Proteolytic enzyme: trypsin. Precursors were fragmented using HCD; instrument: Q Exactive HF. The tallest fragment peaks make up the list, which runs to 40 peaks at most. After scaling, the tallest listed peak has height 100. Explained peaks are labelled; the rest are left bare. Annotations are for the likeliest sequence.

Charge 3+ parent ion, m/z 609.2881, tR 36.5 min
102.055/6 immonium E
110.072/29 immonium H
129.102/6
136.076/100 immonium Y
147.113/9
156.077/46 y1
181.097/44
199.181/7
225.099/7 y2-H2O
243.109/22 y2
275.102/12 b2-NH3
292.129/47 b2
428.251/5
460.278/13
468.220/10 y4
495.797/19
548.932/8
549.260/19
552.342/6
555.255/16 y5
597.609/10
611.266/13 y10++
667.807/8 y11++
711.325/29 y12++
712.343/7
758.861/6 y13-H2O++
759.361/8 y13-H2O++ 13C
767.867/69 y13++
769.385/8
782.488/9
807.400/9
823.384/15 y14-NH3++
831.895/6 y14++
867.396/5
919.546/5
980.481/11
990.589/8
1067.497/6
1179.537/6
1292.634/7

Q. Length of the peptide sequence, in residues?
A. Its length is 15 residues.

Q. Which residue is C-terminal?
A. Histidine, written H.

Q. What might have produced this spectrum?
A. YQLSIHEREDSPQSH [firm, 99%]

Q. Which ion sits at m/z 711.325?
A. m/z: 711.325 | Ion: y12++ | Description: the last 12 residues (SIHEREDSPQSH), charge 2+